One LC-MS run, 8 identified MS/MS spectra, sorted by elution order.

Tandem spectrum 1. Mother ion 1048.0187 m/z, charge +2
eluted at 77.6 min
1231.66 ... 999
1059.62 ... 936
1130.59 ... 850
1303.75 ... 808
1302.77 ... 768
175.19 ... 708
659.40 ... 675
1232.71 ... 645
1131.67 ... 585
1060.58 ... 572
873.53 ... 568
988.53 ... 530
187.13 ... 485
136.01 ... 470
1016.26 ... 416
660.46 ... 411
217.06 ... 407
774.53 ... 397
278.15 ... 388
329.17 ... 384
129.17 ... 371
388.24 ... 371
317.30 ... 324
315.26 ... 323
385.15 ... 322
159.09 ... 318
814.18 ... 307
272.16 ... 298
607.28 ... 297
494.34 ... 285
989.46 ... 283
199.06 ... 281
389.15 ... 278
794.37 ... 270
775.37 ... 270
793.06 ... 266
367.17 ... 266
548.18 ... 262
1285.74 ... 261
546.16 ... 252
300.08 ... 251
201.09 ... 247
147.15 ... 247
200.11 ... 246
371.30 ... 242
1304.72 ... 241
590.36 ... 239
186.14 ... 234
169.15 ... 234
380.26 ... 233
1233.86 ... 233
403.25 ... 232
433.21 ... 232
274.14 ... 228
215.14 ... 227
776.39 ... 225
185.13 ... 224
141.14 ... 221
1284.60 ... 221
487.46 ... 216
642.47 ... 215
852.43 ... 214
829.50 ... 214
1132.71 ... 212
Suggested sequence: SVSEYNLATAADVDTAVAAAR - 0.99
Neutral mass: 2094.023 Da
Annotated peaks: 175.19 is y(1) +R | 317.30 is y(3) +AA | 388.24 is y(4) +A | 487.46 is y(5) +V | 659.40 is y(7) +TA | 774.53 is y(8) +D | 873.53 is y(9) +V | 988.53 is y(10) +D | 1059.62 is y(11) +A | 1130.59 is y(12) +A | 1231.66 is y(13) +T | 1302.77 is y(14) +A | 187.13 is b(2) +SV | 274.14 is b(3) +S | 403.25 is b(4) +E | 371.30 is y(4)-NH3 | 642.47 is y(7)-NH3 | 1284.60 is y(14)-H2O | 1285.74 is y(14)-NH3 | 169.15 is b(2)-H2O | 385.15 is b(4)-H2O | 548.18 is b(5)-H2O | 159.09 is a(2) | 136.01 is imm(Y) | 989.46 is y(10) isotope | 1060.58 is y(11) isotope | 1131.67 is y(12) isotope | 1232.71 is y(13) isotope

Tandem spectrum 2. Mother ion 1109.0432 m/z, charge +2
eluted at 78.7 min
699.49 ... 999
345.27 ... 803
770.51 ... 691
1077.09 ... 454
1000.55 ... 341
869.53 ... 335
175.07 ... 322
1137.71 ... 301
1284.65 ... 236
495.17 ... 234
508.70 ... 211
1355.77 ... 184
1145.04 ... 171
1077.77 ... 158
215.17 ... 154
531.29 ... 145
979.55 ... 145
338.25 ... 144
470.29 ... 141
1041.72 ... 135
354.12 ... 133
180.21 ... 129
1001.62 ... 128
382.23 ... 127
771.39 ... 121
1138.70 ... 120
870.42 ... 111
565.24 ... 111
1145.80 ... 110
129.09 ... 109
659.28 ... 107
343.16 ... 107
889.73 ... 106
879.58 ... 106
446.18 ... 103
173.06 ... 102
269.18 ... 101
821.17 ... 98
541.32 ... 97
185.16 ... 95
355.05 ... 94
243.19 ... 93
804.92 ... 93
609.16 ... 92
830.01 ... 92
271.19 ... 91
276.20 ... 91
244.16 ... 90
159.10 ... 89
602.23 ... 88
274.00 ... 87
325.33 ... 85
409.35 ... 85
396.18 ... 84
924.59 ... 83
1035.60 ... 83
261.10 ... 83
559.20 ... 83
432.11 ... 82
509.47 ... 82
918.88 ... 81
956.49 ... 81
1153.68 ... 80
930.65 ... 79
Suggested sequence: LM[Oxidation]GAGITSDAFHMVAPAADGLR - 0.99
Neutral mass: 2216.072 Da
Annotated peaks: 175.07 is y(1) +R | 345.27 is y(3) +GL | 531.29 is y(5) +AD | 602.23 is y(6) +A | 699.49 is y(7) +P | 770.51 is y(8) +A | 869.53 is y(9) +V | 1000.55 is y(10) +M | 1137.71 is y(11) +H | 1284.65 is y(12) +F | 1355.77 is y(13) +A | 830.01 is y(16)^2 +TSD | 261.10 is b(2) +LM[Oxidation] | 446.18 is b(5) +GAG | 559.20 is b(6) +I | 879.58 is b(18)^2 | 271.19 is y(2)-NH3 | 243.19 is b(2)-H2O | 541.32 is b(6)-H2O | 771.39 is y(8) isotope | 870.42 is y(9) isotope | 1001.62 is y(10) isotope | 1138.70 is y(11) isotope

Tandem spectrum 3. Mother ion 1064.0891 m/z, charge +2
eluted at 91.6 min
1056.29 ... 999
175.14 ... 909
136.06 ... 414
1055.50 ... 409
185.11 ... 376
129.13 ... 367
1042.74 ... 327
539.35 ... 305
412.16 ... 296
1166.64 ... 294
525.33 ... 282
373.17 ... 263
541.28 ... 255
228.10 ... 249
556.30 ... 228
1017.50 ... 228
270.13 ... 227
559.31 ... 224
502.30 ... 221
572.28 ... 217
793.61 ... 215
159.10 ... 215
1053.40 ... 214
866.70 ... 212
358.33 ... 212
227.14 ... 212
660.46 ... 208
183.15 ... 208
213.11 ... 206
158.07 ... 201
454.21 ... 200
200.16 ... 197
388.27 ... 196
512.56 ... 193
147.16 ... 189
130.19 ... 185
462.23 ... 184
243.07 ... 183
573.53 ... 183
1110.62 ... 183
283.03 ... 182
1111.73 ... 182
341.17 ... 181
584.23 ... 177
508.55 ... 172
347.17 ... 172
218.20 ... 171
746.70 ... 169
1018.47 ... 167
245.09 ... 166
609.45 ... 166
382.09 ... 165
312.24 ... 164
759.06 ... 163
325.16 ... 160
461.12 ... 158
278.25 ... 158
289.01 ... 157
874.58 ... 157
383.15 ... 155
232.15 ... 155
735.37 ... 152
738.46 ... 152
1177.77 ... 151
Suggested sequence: RALAEFTVEGLATVIPFHR - 0.99
Neutral mass: 2126.164 Da
Annotated peaks: 175.14 is y(1) +R | 312.24 is y(2) +H | 556.30 is y(4) +PF | 1110.62 is y(10) | 228.10 is b(2) +RA | 341.17 is b(3) +L | 412.16 is b(4) +A | 541.28 is b(5) +E | 1017.50 is b(9) | 158.07 is y(1)-NH3 | 129.13 is a(1) | 200.16 is a(2) | 1018.47 is b(9) isotope

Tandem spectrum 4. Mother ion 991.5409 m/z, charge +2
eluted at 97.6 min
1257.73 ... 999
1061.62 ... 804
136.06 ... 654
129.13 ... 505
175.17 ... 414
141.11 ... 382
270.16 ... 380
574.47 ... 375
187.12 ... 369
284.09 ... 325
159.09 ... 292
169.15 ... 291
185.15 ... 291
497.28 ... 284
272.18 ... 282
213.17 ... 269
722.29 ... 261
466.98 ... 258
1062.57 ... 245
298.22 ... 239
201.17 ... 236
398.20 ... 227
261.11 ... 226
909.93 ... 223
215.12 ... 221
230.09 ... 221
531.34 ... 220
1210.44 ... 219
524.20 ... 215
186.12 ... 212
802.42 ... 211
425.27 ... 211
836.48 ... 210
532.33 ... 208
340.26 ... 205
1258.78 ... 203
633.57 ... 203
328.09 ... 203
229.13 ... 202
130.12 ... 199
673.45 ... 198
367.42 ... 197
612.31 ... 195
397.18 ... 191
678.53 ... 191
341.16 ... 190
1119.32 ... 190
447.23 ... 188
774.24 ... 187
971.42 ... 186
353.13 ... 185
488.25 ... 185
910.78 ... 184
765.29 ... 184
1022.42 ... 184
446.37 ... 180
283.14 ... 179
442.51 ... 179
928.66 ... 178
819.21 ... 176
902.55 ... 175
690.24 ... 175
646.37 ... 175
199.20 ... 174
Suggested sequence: VIDPATGAPVPGAYVAGWIK - 0.90
Neutral mass: 1981.067 Da
Annotated peaks: 446.37 is y(3) +WIK | 574.47 is y(5) +AG | 673.45 is y(6) +V | 836.48 is y(7) +Y | 1061.62 is y(10) +PGA | 531.34 is y(10)^2 | 1257.73 is y(12) +PV | 213.17 is b(2) +VI | 328.09 is b(3) +D | 425.27 is b(4) +P | 129.13 is y(1)-H2O | 185.15 is a(2) | 397.18 is a(4) | 136.06 is imm(Y) | 159.09 is imm(W) | 1062.57 is y(10) isotope | 1258.78 is y(12) isotope

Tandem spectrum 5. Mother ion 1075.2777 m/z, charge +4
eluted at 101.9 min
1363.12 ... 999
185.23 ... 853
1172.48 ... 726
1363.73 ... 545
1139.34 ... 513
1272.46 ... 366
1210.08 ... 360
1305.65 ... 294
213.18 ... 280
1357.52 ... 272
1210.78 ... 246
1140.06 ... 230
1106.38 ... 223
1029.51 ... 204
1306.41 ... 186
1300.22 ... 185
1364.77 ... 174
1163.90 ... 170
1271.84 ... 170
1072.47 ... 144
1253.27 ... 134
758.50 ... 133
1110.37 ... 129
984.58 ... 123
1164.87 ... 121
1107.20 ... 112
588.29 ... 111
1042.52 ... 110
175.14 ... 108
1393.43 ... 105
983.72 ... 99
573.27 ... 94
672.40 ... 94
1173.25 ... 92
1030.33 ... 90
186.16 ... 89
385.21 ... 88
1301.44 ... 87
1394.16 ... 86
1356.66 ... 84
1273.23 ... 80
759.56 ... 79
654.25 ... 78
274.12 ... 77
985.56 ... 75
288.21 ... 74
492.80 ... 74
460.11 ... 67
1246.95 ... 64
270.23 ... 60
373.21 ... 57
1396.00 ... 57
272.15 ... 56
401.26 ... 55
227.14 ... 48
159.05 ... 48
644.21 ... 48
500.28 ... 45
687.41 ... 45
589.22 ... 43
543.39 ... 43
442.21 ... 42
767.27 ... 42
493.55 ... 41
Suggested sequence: LVGDTGEIVSIEHYGESADDKTLFREFGFTPEAVAAAAER - 0.99
Neutral mass: 4297.082 Da
Annotated peaks: 175.14 is y(1) +R | 588.29 is y(6) | 687.41 is y(7) +V | 758.50 is y(8) +A | 984.58 is y(10) +PE | 492.80 is y(10)^2 | 1106.38 is y(20)^2 | 1163.90 is y(21)^2 +D | 1300.22 is y(24)^2 +SAD | 1393.43 is y(26)^2 +GE | 983.72 is y(27)^3 +Y | 1029.51 is y(28)^3 +H | 1072.47 is y(29)^3 +E | 1139.34 is y(31)^3 +SI | 1210.08 is y(33)^3 +IV | 1305.65 is y(36)^3 +TGE | 1363.12 is y(38)^3 +GD | 1396.00 is y(39)^3 +V | 213.18 is b(2) +LV | 270.23 is b(3) +G | 385.21 is b(4) +D | 672.40 is b(7) +TGE | 500.28 is y(5)-NH3 | 654.25 is b(7)-H2O | 185.23 is a(2) | 1271.84 is y(35)^3 or y(13)-H2O | 589.22 is y(6) isotope | 759.56 is y(8) isotope | 985.56 is y(10) isotope

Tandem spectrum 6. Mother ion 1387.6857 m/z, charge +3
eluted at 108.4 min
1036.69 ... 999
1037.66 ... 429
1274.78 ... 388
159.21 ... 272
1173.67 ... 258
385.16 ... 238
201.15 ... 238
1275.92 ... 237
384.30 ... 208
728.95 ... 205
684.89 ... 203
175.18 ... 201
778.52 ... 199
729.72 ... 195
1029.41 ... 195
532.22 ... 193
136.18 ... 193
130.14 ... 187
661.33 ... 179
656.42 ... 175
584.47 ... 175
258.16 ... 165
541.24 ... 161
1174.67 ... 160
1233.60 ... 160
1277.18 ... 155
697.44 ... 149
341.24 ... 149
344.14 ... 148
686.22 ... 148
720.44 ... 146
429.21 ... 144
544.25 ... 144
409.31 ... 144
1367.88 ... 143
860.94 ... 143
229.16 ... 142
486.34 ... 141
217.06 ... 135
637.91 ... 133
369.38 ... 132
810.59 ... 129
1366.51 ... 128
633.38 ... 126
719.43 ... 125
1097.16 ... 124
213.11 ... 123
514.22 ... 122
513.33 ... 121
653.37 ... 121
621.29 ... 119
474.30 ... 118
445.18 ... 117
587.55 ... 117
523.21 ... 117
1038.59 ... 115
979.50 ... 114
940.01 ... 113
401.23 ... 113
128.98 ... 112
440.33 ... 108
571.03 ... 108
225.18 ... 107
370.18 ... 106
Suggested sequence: VADIDLFDHMNNAVYWTVVEDYLYTHPELLAQPLR - 0.90
Neutral mass: 4160.035 Da
Annotated peaks: 175.18 is y(1) +R | 385.16 is y(3) +PL | 513.33 is y(4) +Q | 584.47 is y(5) +A | 697.44 is y(6) +L | 810.59 is y(7) +L | 1036.69 is y(9) +PE | 1173.67 is y(10) +H | 587.55 is y(10)^2 | 1274.78 is y(11) +T | 637.91 is y(11)^2 | 1029.41 is y(17)^2 | 514.22 is b(5) | 728.95 is b(13)^2 | 778.52 is b(14)^2 +V | 258.16 is a(3) | 486.34 is a(5) | 719.43 is y(12)^2 or y(18)^3 | 136.18 is imm(Y) | 159.21 is imm(W) | 1037.66 is y(9) isotope | 1174.67 is y(10) isotope | 1275.92 is y(11) isotope

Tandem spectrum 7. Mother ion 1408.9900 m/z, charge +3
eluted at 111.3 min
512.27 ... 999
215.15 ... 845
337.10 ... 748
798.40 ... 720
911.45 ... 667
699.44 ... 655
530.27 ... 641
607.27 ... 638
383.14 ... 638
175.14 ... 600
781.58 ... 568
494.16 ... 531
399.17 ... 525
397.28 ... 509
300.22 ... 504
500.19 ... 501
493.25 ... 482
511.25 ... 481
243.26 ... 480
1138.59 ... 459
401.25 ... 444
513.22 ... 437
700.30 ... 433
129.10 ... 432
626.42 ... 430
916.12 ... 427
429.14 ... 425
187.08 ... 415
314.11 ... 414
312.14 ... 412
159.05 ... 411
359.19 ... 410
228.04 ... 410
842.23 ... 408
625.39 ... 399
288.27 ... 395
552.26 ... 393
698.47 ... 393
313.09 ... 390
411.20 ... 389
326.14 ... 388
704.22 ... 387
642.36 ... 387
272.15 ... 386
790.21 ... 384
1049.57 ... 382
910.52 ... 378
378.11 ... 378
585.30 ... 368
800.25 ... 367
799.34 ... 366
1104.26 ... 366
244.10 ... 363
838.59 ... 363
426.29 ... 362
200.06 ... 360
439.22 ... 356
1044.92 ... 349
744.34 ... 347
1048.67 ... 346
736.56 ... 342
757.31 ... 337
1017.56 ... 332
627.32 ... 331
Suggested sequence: EIADTLVNAFM[Oxidation]AGADDEGDDAGADGILGVDELHIVFTEFR - 0.90
Neutral mass: 4223.948 Da
Annotated peaks: 175.14 is y(1) +R | 552.26 is y(4) +TEF | 699.44 is y(5) +F | 798.40 is y(6) +V | 911.45 is y(7) +I | 1048.67 is y(8) +H | 243.26 is b(2) +EI | 314.11 is b(3) +A | 429.14 is b(4) +D | 530.27 is b(5) +T | 215.15 is a(2) | 799.34 is y(6) isotope

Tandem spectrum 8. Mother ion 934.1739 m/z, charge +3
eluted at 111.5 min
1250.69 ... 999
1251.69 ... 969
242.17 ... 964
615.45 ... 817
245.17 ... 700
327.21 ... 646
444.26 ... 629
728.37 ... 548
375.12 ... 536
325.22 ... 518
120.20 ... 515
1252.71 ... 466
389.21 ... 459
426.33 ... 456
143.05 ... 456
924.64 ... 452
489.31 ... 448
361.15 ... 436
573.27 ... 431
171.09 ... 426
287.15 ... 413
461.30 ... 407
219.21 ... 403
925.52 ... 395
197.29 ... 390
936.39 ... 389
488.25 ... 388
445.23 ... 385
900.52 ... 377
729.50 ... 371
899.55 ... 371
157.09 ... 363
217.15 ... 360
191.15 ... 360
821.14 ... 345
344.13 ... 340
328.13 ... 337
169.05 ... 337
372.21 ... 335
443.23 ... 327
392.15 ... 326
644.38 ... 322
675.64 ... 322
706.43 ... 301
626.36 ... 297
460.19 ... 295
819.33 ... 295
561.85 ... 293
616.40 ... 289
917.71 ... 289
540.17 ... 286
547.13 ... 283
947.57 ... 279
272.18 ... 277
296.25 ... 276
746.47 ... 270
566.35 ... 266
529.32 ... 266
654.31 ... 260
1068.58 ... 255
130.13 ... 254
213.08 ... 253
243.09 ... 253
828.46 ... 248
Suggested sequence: GIAFVPFFPLGSAFVPDNPVLGNPTVK - 0.90
Neutral mass: 2799.500 Da
Annotated peaks: 444.26 is y(4) | 615.45 is y(6) +GN | 728.37 is y(7) +L | 924.64 is y(9) +PV | 1250.69 is y(12) +PDN | 675.64 is y(13)^2 +V | 171.09 is b(2) +GI | 242.17 is b(3) +A | 389.21 is b(4) +F | 488.25 is b(5) +V | 130.13 is y(1)-NH3 | 143.05 is a(2) | 120.20 is imm(F) | 616.40 is y(6) isotope | 1251.69 is y(12) isotope

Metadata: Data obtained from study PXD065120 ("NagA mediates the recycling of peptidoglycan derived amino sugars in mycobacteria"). The specimen is from Mycolicibacterium smegmatis. Whole-cell proteomics of Mycobacterium smegmatis wild type and a nagA deletion mutant grown in 7H9 medium to mid-exponential phase. The study asks how loss of the GlcNAc-6-P deacetylase NagA changes cell wall related protein abundance. Recorded for this sample: material: whole cells; medium: Middlebrook 7H9; time: mid-exponential phase (OD600 0.8); genotype: wild type. Cleaved with trypsin. The instrument was Orbitrap Fusion. Low-resolution MS/MS; allow 0.5 m/z on fragment masses.